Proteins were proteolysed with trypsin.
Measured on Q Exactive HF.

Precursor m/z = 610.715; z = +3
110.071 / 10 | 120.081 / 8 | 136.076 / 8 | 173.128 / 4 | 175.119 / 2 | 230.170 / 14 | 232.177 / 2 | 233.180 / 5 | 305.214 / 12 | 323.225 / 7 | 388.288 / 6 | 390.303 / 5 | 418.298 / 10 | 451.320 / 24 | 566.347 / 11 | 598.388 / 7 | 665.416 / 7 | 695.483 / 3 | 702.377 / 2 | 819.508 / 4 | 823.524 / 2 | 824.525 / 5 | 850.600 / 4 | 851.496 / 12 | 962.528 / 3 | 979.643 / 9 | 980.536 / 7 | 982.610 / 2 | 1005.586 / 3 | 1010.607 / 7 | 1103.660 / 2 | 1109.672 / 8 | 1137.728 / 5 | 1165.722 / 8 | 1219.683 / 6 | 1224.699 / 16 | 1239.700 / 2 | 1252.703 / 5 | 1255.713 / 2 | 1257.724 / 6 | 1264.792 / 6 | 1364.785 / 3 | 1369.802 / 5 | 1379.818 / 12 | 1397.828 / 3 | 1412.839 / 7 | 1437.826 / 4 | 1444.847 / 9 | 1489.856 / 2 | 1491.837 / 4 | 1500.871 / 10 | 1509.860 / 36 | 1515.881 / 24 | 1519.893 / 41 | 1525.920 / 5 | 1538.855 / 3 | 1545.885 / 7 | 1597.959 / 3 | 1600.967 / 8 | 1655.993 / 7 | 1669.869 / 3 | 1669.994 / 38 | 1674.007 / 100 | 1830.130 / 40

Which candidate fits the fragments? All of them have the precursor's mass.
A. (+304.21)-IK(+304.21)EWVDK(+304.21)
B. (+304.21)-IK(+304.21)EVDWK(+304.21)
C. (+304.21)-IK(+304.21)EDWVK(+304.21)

(A)

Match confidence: 99%
Peaks accounted for: 1830.13 = p; 451.32 = y1; 1379.82 = b6; 305.21 = intact tag; 851.50 = y4; 566.35 = y2; 418.30 = b1; 979.64 = b3; 1165.72 = b4; 1412.84 = y6; 665.42 = y3; 980.54 = y5; 1264.79 = b5; 1137.73 = a4; 390.30 = a1; 850.60 = b2; 962.53 = y5-H2O